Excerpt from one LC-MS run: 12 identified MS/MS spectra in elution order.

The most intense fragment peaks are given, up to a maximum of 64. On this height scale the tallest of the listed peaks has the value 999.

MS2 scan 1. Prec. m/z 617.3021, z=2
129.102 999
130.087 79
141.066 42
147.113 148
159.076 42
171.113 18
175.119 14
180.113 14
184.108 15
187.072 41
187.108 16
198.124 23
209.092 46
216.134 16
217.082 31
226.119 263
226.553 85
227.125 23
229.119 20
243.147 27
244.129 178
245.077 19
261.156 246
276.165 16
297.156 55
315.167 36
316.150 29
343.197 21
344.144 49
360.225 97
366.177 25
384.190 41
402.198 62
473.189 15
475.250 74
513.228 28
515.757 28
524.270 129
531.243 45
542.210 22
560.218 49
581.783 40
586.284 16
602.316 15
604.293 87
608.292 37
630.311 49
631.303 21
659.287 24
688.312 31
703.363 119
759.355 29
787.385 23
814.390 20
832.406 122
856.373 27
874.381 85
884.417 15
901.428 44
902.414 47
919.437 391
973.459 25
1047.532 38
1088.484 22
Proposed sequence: ADKSEVEDVNK
Reliability: 0.99
Calculated monoisotopic mass: 1232.5885 Da | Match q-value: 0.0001 | Organism: Fervidobacterium pennivorans | Order not shown by the fragments: none
Peak annotations:
129.102	y1-H2O
919.437	y8
261.156	y2
244.129	y2-NH3
147.113	y1
524.270	y9²⁺
832.406	y7
703.363	y6
360.225	y3
604.293	y5
874.381	b8
130.087	y1-NH3
475.250	y4
402.198	b4
297.156	b3-H2O
344.144	internal VED
630.311	b6
902.414	y8-NH3
531.243	b5
901.428	y8-H2O
159.076	a2
384.190	b4-H2O
187.072	b2
581.783	y10²⁺
1047.532	y9
608.292	precursor-H2O²⁺
315.167	b3
217.082	internal SE
316.150	internal SEV
759.355	b7
515.757	y9-NH3²⁺
513.228	b5-H2O
856.373	b8-H2O
243.147	y2-H2O
198.124	internal KS-H2O
343.197	y3-NH3
814.390	y7-H2O
229.119	internal EV
245.077	internal ED
216.134	internal KS
586.284	y5-H2O
473.189	internal EVED
602.316	a6

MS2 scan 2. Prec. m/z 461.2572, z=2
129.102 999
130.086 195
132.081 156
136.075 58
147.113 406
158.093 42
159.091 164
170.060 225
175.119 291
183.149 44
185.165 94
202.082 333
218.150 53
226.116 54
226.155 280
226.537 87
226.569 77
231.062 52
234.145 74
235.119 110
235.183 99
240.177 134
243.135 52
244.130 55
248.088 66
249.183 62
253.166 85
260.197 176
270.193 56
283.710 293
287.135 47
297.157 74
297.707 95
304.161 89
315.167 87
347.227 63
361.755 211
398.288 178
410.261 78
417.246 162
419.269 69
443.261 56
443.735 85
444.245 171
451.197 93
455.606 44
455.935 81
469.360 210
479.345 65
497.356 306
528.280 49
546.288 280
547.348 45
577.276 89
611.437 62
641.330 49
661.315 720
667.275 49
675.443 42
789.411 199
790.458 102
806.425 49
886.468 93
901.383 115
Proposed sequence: MDKTVTVK
Reliability: 0.90
Calculated monoisotopic mass: 920.5001 Da | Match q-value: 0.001 | Organism: Fervidobacterium pennivorans | Order not shown by the fragments: T4-V5, T6-V7
Peak annotations:
129.102	y1-H2O
147.113	y1
130.086	y1-NH3
790.458	y7
347.227	y3
547.348	y5
675.443	y6

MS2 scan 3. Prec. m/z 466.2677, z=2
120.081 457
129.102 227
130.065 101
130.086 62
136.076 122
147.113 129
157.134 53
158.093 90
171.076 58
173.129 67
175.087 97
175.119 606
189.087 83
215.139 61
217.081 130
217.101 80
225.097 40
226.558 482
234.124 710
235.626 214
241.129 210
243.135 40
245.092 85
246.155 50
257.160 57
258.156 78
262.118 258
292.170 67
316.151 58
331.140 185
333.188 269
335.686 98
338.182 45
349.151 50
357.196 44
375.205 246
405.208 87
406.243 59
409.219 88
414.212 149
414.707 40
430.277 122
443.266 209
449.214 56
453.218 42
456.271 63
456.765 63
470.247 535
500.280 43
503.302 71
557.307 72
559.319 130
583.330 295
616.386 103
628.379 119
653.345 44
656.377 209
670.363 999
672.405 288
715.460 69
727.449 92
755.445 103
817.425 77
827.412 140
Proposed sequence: TDVIKPMK
Reliability: 0.90
Calculated monoisotopic mass: 930.5208 Da | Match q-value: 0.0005 | Organism: Fervidobacterium pennivorans | Order not shown by the fragments: T1-D2, P6-M7
Peak annotations:
375.205	y3
129.102	y1-H2O
217.081	b2
147.113	y1
616.386	y5
189.087	a2
503.302	y4
715.460	y6
130.086	y1-NH3
316.151	b3
357.196	y3-H2O
Probable co-eluting peptide: TRLEGVVR [z=2] - y1 175.119, b2 258.156, y4 430.277, b4 500.280, b5 557.307, y5 559.319, b6 656.377, y6 672.405, b7 755.445

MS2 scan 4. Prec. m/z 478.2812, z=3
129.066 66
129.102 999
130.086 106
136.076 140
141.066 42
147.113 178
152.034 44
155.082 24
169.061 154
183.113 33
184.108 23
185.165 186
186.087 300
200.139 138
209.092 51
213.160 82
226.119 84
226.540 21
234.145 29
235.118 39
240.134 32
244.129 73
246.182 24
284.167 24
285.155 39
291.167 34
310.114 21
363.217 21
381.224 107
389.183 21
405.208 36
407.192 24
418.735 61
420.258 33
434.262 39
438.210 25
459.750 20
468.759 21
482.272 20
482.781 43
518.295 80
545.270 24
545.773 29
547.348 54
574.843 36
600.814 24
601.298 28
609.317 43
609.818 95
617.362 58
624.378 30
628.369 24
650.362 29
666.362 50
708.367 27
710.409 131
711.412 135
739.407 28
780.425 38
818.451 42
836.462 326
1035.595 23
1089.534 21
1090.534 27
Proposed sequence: GQVLAKPGSITPHK
Reliability: 0.99
Calculated monoisotopic mass: 1431.8198 Da | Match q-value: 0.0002 | Organism: Fervidobacterium pennivorans | Order not shown by the fragments: G1-Q2, G8-I10, P12-H13
Peak annotations:
129.102	y1-H2O
836.462	y8
186.087	b2
147.113	y1
169.061	b2-NH3
381.224	y3
130.086	y1-NH3
418.735	y8²⁺
482.781	y9²⁺
818.451	y8-H2O
285.155	b3
574.843	y11²⁺
624.378	y12²⁺
739.407	y7
1035.595	y10
363.217	y3-H2O
482.272	y4
Probable co-eluting peptide: DKYLSTVK [z=2] - b2 244.129, y2 246.182, b3 407.192, y4 434.262, y5 547.348, y6 710.409

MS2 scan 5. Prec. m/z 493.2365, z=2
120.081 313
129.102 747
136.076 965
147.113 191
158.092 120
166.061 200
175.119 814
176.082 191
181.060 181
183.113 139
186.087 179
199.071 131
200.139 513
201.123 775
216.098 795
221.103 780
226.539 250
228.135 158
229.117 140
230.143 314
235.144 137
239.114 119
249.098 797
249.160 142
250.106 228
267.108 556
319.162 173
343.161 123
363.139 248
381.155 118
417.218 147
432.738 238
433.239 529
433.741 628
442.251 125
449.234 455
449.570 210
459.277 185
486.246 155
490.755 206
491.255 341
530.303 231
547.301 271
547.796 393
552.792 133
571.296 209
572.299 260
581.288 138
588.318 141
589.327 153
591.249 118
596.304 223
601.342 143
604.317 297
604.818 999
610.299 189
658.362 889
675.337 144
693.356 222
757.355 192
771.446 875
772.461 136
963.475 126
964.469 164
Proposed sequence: DIYVNSM(ox)K
Reliability: 0.90
Calculated monoisotopic mass: 984.4586 Da | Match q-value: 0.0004 | Organism: Fervidobacterium pennivorans | Order not shown by the fragments: D1-I2, Y3-V4, N5-M7
Peak annotations:
136.076	immonium Y
201.123	a2
129.102	y1-H2O
491.255	b4
693.356	y6-CH4SO
757.355	y6
147.113	y1
229.117	b2
239.114	y4-H2O²⁺
Probable co-eluting peptide: SQLGAIQNR [z=2] - y1 175.119, b2 216.098, y3 417.218, y4 530.303, y5 601.342, y6 658.362, y7 771.446

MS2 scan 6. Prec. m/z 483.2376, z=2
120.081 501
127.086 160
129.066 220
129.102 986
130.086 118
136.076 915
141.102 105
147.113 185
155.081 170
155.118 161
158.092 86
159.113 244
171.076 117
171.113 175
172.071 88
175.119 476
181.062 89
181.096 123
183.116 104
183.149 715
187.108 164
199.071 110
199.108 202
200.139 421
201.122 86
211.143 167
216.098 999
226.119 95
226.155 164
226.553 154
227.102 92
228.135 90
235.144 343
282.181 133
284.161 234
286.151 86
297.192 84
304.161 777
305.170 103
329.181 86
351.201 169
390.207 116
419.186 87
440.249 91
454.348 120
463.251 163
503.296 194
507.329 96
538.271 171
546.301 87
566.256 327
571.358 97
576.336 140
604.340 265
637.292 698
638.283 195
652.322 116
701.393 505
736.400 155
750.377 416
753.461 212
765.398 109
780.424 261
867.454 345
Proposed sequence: TNIAFDER
Reliability: 0.99
Calculated monoisotopic mass: 964.4614 Da | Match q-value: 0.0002 | Organism: Fervidobacterium pennivorans | Order not shown by the fragments: T1-N2
Peak annotations:
216.098	b2
304.161	y2
637.292	y5
120.081	immonium F
175.119	y1
750.377	y6
566.256	y4
199.071	b2-NH3
419.186	y3
329.181	b3
286.151	y2-H2O
158.092	y1-NH3
Probable co-eluting peptide: VSGFISAASK [z=2] - y1 147.113, b2 187.108, y5 463.251, y6 576.336, y8 780.424, y9 867.454

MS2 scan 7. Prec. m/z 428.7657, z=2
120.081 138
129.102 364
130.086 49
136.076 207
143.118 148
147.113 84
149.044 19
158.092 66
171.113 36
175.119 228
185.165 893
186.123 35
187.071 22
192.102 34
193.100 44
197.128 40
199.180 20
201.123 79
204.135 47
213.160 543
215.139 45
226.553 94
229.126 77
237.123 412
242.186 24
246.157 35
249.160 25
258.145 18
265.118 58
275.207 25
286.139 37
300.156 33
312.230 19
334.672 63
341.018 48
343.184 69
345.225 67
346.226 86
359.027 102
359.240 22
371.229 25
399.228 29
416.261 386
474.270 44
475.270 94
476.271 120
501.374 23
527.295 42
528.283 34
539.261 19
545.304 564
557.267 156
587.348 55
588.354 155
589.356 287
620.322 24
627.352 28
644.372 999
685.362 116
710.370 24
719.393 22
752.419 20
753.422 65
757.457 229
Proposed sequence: VLVEGIAR
Reliability: 0.99
Calculated monoisotopic mass: 855.5178 Da | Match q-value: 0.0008 | Organism: Fervidobacterium pennivorans | Order not shown by the fragments: none
Peak annotations:
644.372	y6
185.165	a2
545.304	y5
213.160	b2
416.261	y4
757.457	y7
175.119	y1
143.118	internal GI-CO
158.092	y1-NH3
527.295	y5-H2O
286.139	internal VEG
171.113	internal GI
246.157	y2
528.283	y5-NH3
300.156	internal EGI
627.352	y6-NH3
359.240	y3
187.071	internal EG
312.230	b3

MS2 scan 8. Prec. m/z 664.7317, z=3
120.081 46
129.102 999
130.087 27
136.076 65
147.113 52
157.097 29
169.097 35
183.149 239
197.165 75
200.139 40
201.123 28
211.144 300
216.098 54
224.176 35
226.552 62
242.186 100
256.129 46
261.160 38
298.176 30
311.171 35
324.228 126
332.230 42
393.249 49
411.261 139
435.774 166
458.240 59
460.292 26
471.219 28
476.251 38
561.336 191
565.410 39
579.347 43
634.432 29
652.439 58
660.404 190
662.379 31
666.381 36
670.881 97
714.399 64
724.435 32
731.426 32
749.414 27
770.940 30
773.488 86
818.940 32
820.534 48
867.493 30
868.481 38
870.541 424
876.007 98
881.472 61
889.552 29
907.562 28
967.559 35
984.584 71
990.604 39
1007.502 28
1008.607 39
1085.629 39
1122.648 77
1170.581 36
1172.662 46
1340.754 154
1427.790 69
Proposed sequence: KIPLLSPASTNPLVTQGKK
Reliability: 0.99
Calculated monoisotopic mass: 1991.1779 Da | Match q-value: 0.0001 | Organism: Fervidobacterium pennivorans | Order not shown by the fragments: K1-I2, P3-L4, P7-A8, G17-K18
Peak annotations:
129.102	y1-H2O
870.541	y8
211.144	internal IP
183.149	internal IP-CO
561.336	y5
660.404	y6
435.774	y8²⁺
1340.754	y13
411.261	internal PLLS
324.228	internal IPL
242.186	b2
876.007	y17²⁺
670.881	y13²⁺
773.488	y7
1122.648	b11
984.584	y9
1427.790	y14
714.399	y14²⁺
652.439	b6
216.098	internal TN
147.113	y1
820.534	b8
1172.662	y11
256.129	internal SPA
579.347	internal PLLSPA
332.230	y3
990.604	b10-H2O
1008.607	b10
1085.629	y10
565.410	b5
967.559	y9-NH3
169.097	internal PA
224.176	b2-H2O
298.176	internal LSP
867.493	y17-NH3²⁺
770.940	y15²⁺
889.552	b9-H2O
634.432	b6-H2O
907.562	b9
201.123	internal LS
471.219	internal PASTN
130.087	y1-NH3
460.292	y4

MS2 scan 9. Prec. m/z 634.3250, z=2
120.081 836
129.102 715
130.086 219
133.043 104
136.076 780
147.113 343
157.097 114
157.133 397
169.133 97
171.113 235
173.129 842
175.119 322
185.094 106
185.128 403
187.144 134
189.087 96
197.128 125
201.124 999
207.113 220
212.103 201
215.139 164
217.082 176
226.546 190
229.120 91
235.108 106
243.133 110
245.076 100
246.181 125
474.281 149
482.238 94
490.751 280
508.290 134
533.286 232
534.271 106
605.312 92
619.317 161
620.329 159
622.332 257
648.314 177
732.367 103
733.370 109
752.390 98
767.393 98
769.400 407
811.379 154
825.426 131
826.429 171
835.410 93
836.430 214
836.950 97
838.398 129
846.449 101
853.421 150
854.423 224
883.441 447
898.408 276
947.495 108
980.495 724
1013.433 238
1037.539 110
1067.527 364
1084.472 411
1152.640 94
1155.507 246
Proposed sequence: SLSPNFNFSVR
Reliability: 0.99
Calculated monoisotopic mass: 1266.6357 Da | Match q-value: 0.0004 | Organism: Fervidobacterium pennivorans | Order not shown by the fragments: S1-L2, F8-V10
Peak annotations:
201.124	b2
173.129	a2
120.081	immonium F
980.495	y8
883.441	y7
769.400	y6
1067.527	y9
175.119	y1
490.751	y8²⁺
622.332	y5
508.290	y4
534.271	y9²⁺
482.238	y8-NH3²⁺

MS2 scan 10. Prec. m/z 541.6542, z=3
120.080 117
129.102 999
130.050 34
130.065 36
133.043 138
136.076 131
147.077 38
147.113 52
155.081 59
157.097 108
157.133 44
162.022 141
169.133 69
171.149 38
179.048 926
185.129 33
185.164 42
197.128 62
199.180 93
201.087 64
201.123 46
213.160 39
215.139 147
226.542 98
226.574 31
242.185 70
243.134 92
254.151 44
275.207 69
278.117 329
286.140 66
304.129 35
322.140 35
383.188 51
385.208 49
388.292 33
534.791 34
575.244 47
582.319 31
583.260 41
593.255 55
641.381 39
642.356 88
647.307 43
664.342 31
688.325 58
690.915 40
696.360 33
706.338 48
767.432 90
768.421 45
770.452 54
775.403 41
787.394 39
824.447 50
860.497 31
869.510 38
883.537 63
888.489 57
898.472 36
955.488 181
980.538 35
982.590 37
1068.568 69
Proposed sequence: LEVGELVLKGEIPAR
Reliability: 0.90
Calculated monoisotopic mass: 1621.9403 Da | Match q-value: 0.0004 | Organism: Fervidobacterium pennivorans | Order not shown by the fragments: L1-E2, G4-V7, G10-R15
Peak annotations:
215.139	a2
243.134	b2
642.356	y6
883.537	y8
770.452	y7
690.915	y13²⁺
641.381	y12²⁺

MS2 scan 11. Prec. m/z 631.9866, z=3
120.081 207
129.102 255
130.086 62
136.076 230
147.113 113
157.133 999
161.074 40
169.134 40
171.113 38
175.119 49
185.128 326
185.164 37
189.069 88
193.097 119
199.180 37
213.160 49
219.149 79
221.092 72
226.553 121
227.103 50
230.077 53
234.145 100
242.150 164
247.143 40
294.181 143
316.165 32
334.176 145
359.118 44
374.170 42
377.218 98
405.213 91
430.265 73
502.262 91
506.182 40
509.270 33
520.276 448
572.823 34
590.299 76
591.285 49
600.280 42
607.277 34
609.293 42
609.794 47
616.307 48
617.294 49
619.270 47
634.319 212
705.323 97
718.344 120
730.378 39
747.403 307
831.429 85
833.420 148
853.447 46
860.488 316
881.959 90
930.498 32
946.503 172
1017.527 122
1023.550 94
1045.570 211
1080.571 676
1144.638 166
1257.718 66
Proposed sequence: MGGDEFLVVLKDC(cam)PVSK
Reliability: 0.99
Calculated monoisotopic mass: 1892.9376 Da | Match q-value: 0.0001 | Organism: Fervidobacterium pennivorans | Order not shown by the fragments: G3-F6, P14-V15
Peak annotations:
129.102	y1-H2O
1045.570	y9
120.081	immonium F
946.503	y8
1144.638	y10
833.420	y7
147.113	y1
234.145	y2
705.323	y6
881.959	y16²⁺
189.069	b2
590.299	y5
430.265	y4
1257.718	y11
130.086	y1-NH3
230.077	internal GGD
853.447	y15²⁺
359.118	internal GGDE
161.074	a2
572.823	y10²⁺

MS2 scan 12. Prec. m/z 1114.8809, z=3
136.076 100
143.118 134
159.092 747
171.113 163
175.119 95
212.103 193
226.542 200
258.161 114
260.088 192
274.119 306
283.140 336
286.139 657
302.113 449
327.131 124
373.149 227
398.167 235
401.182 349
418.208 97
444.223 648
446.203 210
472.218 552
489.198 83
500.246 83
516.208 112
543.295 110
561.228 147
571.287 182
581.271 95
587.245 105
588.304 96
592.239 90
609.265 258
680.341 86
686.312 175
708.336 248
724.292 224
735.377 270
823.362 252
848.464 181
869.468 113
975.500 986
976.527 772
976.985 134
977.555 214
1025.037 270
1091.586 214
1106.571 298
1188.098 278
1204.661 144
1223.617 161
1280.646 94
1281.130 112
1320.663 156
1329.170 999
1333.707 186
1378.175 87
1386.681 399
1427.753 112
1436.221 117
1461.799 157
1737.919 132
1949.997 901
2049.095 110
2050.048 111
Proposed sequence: VADWVDPNAYYVPDFEKEIDKIFAENVR
Reliability: 0.99
Calculated monoisotopic mass: 3341.6245 Da | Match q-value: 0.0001 | Organism: Fervidobacterium pennivorans | Order not shown by the fragments: V1-A2, P13-D14, F15-E16, D20-K21, A24-V27
Peak annotations:
1329.170	y22²⁺
975.500	y16²⁺
1949.997	y16
159.092	immonium W
286.139	b3
444.223	a4
472.218	b4
302.113	internal DW
1386.681	y23²⁺
401.182	internal DWV
283.140	internal PNA
274.119	internal DW-CO
1106.571	y18²⁺
1188.098	y19²⁺
735.377	y6
1025.037	y17²⁺
609.265	internal PNAYY
708.336	internal PNAYYV
398.167	internal DPNA
373.149	internal ADW
1091.586	y9
446.203	internal PNAY
212.103	internal PN
1333.707	y11
571.287	b5
848.464	y7
686.312	b6
171.113	b2
1223.617	y20²⁺
1461.799	y12
1320.663	y22-NH3²⁺
1204.661	y10
143.118	a2
1737.919	y14
327.131	internal YY
1436.221	y24²⁺
869.468	y14²⁺
516.208	internal DWVD
543.295	a5
136.076	immonium Y
588.304	y5
175.119	y1
1280.646	y21²⁺
1378.175	b23²⁺
500.246	y4-NH3
489.198	internal PDFE

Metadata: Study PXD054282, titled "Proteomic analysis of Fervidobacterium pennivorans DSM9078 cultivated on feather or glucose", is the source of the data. The sample under study is from Fervidobacterium pennivorans DSM 9078. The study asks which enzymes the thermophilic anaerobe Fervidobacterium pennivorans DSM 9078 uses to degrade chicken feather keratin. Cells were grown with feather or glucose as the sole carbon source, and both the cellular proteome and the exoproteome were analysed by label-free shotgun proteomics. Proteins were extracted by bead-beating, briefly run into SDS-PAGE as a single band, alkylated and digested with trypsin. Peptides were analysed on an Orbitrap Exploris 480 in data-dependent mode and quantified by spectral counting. The sample: strain: DSM 9078; genome: CP003260. Proteolysis: trypsin. Instrument of acquisition: Orbitrap Exploris 480.